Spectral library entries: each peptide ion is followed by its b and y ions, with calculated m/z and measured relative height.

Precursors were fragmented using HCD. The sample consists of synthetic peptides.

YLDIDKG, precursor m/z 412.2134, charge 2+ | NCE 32
204.134	84	y2
277.155	14	b2
319.161	93	y3
392.182	8	b3
432.245	35	y4
547.272	100	y5
660.356	36	y6

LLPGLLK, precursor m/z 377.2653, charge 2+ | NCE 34
147.113	18	y1
227.175	16	b2
260.197	33	y2
264.181	39	y5^2+
373.281	11	y3
381.250	27	b4
430.302	31	y4
527.355	100	y5
640.439	4	y6

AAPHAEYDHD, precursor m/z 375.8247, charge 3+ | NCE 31
143.081	45	b2
271.104	64	y2
386.131	20	y3
443.670	100	y7^2+
492.196	17	y8^2+
549.194	17	y4
678.237	14	y5
749.274	65	y6
886.333	17	y7

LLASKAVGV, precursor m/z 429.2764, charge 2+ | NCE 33
118.086	12	y1
175.108	26	y2
227.175	84	b2
274.176	4	y3
298.213	6	b3
345.213	7	y4
372.734	2	y8^2+
385.245	1	b4
473.308	25	y5
513.340	1	b5
560.340	35	y6
584.377	6	b6
631.377	100	y7
683.445	2	b7
744.461	18	y8

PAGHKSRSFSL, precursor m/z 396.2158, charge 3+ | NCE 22
110.071	2	immonium H
132.102	27	y1
169.097	5	b2
182.092	3	b4^2+
219.134	8	y2
246.140	18	b5^2+
363.178	3	b4
367.706	5	b7^2+
412.735	12	y7^2+
481.264	9	y8^2+
484.757	16	b9^2+
509.775	35	y9^2+
528.273	73	b10^2+
545.294	100	y10^2+
609.336	7	y5
696.367	18	y6
824.462	8	y7